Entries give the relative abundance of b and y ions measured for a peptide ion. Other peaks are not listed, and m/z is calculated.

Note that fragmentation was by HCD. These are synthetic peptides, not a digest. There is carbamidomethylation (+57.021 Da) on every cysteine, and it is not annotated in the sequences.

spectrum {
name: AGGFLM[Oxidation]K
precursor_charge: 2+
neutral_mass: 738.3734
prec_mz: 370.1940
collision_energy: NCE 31
mz,I,label
129.066,85,b2
147.113,33,y1
186.087,14,b3
277.654,13,y4++
294.148,40,y2
306.165,9,y5++
333.156,3,b4
334.675,8,y6++
407.232,57,y3
446.240,3,b5
554.301,21,y4
611.322,56,y5
668.344,100,y6
}

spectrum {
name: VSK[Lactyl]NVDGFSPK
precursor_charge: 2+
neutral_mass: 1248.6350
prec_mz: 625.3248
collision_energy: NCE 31
mz,I,label
147.113,71,y1
187.108,19,b2
244.166,100,y2
331.198,27,y3
387.224,34,b3
460.230,14,b8++
478.266,22,y4
501.267,22,b4
532.275,61,y9++
575.791,17,y10++
600.335,4,b5
650.314,40,y6
749.383,18,y7
863.426,43,y8
1006.484,5,b9
1063.542,15,y9
1150.574,17,y10
}

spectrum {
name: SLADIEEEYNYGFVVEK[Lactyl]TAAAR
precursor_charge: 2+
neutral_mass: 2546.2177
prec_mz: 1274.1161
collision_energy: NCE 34
mz,I,label
175.119,100,y1
201.123,79,b2
246.156,26,y2
387.187,42,b4
489.278,30,y5
689.394,37,y6
917.505,38,y8
1220.663,65,y11
1660.833,44,y14
}

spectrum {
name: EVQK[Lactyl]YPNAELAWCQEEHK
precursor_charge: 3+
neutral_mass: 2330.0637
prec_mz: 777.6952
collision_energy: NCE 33
mz,I,label
147.113,49,y1
229.118,60,b2
284.172,100,y2
357.177,43,b3
413.214,35,y3
542.257,45,y4
557.293,54,b4
670.315,71,y5
720.356,43,b5
806.365,30,y13++
1002.489,23,b8
1131.532,16,b9
}

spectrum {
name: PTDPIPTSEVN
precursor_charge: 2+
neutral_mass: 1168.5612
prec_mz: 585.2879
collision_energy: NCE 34
mz,I,label
133.061,88,y1
199.108,21,b2
232.129,34,y2
314.135,100,b3
411.187,63,b4
448.204,3,y4
524.271,94,b5
621.324,3,b6
646.304,39,y6
722.372,11,b7
809.404,12,b8
938.447,30,b9
1037.515,4,b10
}

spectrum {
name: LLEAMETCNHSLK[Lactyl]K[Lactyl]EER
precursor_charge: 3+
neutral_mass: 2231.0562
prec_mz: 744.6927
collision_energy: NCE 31
mz,I,label
175.119,63,y1
227.175,100,b2
304.162,29,y2
356.218,26,b3
417.222,2,y5++
427.255,7,b4
433.204,20,y3
558.296,2,b5
633.320,15,y4
643.779,5,b11++
687.338,15,b6
773.370,92,y11++
833.436,15,y5
946.520,16,y6
1033.552,28,y7
1059.993,3,y16++
1170.611,25,y8
1199.518,1,b10
1284.654,11,y9
}

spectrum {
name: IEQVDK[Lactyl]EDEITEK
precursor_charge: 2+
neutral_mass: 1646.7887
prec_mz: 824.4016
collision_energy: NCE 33
mz,I,label
147.113,36,y1
243.134,50,b2
371.193,67,b3
377.203,61,y3
490.287,23,y4
619.330,24,y5
734.357,36,y6
863.399,60,y7
1063.515,41,y8
1178.542,100,y9
1277.611,56,y10
}

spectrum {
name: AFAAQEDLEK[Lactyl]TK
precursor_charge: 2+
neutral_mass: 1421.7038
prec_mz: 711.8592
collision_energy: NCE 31
mz,I,label
147.113,10,y1
219.113,100,b2
248.160,14,y2
290.150,76,b3
361.187,11,b4
448.277,29,y3
489.246,2,b5
531.769,4,y8++
567.288,2,y9++
577.319,18,y4
602.806,1,y10++
618.288,2,b6
638.806,1,b11++
676.341,1,y11++
690.403,15,y5
733.315,1,b7
805.430,30,y6
846.399,1,b8
934.473,40,y7
975.442,1,b9
1062.531,18,y8
1133.568,32,y9
1204.606,28,y10
1351.674,1,y11
}

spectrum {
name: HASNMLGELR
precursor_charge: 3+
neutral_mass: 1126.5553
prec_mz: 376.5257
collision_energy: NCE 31
mz,I,label
105.055,3,b2++
175.119,18,y1
209.103,22,b2
237.637,1,y4++
288.203,21,y2
294.179,6,y5++
296.135,4,b3
356.166,1,b7++
359.699,4,y6++
410.178,31,b4
417.246,4,y3
474.267,100,y4
541.219,44,b5
587.351,24,y5
654.303,1,b6
711.324,1,b7
718.392,1,y6
}

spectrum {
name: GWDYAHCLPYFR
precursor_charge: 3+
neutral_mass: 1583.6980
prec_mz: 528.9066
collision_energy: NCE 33
mz,I,label
175.119,62,y1
244.108,46,b2
291.655,9,y4++
322.187,9,y2
496.742,68,y7++
532.261,24,y8++
582.303,100,y4
613.792,17,y9++
671.306,39,y10++
695.388,44,y5
855.418,90,y6
992.477,35,y7
1063.514,11,y8
}

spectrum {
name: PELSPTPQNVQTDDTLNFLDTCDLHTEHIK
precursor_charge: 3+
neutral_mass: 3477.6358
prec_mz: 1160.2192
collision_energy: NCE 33
mz,I,label
147.113,45,y1
227.103,56,b2
427.219,78,b4
625.319,15,b6
627.346,21,y5
741.356,12,y12++
964.473,100,b9
1036.491,55,y17++
1152.547,12,y9
1628.774,27,y13
}

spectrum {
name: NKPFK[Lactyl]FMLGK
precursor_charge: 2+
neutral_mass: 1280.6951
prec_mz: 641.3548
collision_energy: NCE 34
mz,I,label
147.113,11,y1
204.134,26,y2
243.145,11,b2
317.218,11,y3
448.259,12,y4
487.266,1,b4
520.286,22,y8++
584.333,5,y9++
595.327,19,y5
795.443,16,y6
834.451,4,b6
942.512,15,y7
965.491,3,b7
1039.564,100,y8
1078.575,1,b8
1135.597,1,b9
}